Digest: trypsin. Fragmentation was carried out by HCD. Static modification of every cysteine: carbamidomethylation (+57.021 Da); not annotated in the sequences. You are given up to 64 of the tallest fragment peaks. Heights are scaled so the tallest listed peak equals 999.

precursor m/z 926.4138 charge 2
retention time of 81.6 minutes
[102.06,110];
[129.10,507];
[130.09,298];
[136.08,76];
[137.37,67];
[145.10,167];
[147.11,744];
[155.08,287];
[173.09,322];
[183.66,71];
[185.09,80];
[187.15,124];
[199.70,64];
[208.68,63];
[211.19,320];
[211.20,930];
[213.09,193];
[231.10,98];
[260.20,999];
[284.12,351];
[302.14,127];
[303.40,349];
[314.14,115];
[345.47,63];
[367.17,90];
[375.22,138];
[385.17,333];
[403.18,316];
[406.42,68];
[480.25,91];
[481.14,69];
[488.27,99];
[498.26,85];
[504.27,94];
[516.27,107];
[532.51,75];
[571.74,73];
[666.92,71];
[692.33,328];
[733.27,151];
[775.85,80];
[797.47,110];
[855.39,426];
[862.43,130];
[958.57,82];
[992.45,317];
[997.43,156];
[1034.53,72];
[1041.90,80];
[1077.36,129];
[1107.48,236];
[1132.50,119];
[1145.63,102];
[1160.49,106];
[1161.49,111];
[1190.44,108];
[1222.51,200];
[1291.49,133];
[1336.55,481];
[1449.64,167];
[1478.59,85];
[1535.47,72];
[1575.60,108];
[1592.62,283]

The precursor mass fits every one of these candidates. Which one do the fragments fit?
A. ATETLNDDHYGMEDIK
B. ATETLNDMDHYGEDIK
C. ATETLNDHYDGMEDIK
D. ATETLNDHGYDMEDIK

It's A: ATETLNDDHYGMEDIK.

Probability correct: 99%
Matched peaks: 260.20 is y2, 147.11 is y1, 129.10 is y1-H2O, 1336.55 is y11, 855.39 is y7, 284.12 is b3-H2O, 385.17 is b4-H2O, 692.33 is y6, 173.09 is b2, 992.45 is y8, 403.18 is b4, 130.09 is y1-NH3, 155.08 is b2-H2O, 1592.62 is b14, 1107.48 is y9, 1222.51 is y10, 213.09 is int(TE-H2O), 145.10 is a2, 1449.64 is y12, 997.43 is b9, 375.22 is y3, 302.14 is b3, 1132.50 is a10, 1161.49 is b10 iso1, 102.06 is imm(E), 1575.60 is b14-NH3, 516.27 is b5, 1160.49 is b10, 488.27 is a5, 231.10 is int(TE), 504.27 is y4, 498.26 is b5-H2O, 136.08 is imm(Y), 571.74 is b10-H2O^2